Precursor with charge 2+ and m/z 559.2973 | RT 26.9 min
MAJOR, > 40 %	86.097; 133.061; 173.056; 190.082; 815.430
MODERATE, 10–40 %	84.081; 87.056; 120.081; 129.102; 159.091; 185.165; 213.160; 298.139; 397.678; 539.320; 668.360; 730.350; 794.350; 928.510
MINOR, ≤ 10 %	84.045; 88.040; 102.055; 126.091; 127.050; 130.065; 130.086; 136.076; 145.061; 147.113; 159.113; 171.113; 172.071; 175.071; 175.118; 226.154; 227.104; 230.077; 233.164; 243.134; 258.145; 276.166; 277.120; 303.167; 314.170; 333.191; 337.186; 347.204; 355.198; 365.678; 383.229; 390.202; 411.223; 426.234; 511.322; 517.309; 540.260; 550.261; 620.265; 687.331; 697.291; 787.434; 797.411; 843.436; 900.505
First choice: KPEAIEFIGN, 99%
PTMs: none
Elemental formula: C51H80N12O16
Explained intensity: 71%
Bond coverage: 8 of 9
Protein: Larval serum protein 1 beta chain (Lsp1beta, P11996)
Residues: 424-433
Neutral mass: 1116.580 Da
Peptide ends: one end was not made by the enzyme
Order taken from the database: K1-P2
Matched peaks:
86.097 imm(L/I)
173.056 y2-NH3
133.061 y1
190.082 y2
815.430 b7
120.081 imm(F)
668.360 b6
84.081 imm(K-NH3)
87.056 imm(N)
298.139 internal PEA
928.510 b8
539.320 b5
226.154 b2
411.223 internal PEAI
787.434 a7
102.055 imm(E)
687.331 internal PEAIEF
426.234 b4
355.198 b3
277.120 internal EF
227.104 internal PE
303.167 y3
337.186 b3-H2O
171.113 internal IG
84.045 imm(E-H2O)
172.071 y2-H2O
511.322 a5
314.170 internal EAI
390.202 internal IEF
243.134 internal IE

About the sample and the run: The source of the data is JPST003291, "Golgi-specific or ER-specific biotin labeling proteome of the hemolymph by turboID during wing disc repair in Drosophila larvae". Species: Drosophila melanogaster. Larval hemolymph was collected; biotinylated proteins were captured on NeutrAvidin beads, trypsin-digested and desalted on SDB tips. Peptides ran on EASY-nLC 1200 with a C18 nano column and Q Exactive in data-dependent mode, with label-free quantification. Protein digestion was performed with trypsin. Instrument = Q Exactive; fragmentation = HCD.